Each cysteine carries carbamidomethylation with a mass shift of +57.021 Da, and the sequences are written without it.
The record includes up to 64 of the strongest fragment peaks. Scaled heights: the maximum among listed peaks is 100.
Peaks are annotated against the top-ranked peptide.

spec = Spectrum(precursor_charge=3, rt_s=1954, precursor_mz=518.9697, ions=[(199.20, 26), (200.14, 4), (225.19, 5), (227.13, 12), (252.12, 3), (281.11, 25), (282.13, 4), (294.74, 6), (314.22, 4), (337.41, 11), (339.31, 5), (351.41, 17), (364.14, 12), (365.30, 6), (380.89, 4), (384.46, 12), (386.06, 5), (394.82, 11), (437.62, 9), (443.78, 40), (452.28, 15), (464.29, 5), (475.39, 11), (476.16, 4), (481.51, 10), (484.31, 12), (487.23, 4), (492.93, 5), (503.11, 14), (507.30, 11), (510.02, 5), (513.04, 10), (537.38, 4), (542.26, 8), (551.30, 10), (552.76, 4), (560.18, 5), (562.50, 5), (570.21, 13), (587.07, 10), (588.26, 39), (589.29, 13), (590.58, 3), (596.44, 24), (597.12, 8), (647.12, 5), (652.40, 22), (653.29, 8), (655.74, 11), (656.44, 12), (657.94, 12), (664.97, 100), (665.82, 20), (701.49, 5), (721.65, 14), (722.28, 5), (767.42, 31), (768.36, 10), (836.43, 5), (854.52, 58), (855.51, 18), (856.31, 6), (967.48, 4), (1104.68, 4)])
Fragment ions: 199.20 [a2] | 227.13 [b2] | 252.12 [y2] | 294.74 [b5(2+)] | 351.41 [b6(2+) or y3] | 364.14 [b3] | 384.46 [y7(2+)] | 394.82 [b7(2+)] | 443.78 [y12(3+)] | 452.28 [b8(2+)] | 464.29 [y4] | 475.39 [y9-H2O(2+) or y13-H2O(3+)] | 481.51 [y13(3+)] | 484.31 [y9(2+)] | 503.11 [b9(2+)] | 513.04 [precursor-H2O(3+)] | 537.38 [b10-H2O(2+)] | 551.30 [y5] | 552.76 [y10(2+)] | 570.21 [b5-H2O] | 588.26 [b5] | 589.29 [b5 M+1] | 596.44 [y11(2+)] | 652.40 [y6] | 653.29 [y6 M+1] | 664.97 [y12(2+)] | 701.49 [b6] | 721.65 [y13(2+)] | 767.42 [y7] | 768.36 [y7 M+1] | 836.43 [y8-H2O] | 854.52 [y8] | 855.51 [y8 M+1] | 967.48 [y9] | 1104.68 [y10]
Top candidate: ILHSHISDTSIVVK(+6) - 0.99
Calculated monoisotopic mass: 1553.8873 Da | Precursor error: -0.0 ppm | Matched intensity: 73% | Precursor neutral mass: 1553.887 Da | Stretches of unproven order: I11-V12, V13-K14

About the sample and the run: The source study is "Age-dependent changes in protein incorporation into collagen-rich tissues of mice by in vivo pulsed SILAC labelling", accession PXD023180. The sample originates from Mus musculus. Digestion: trypsin. Precursor fragmentation: CID. Fragments were measured at unit resolution, so match them within 0.5 m/z.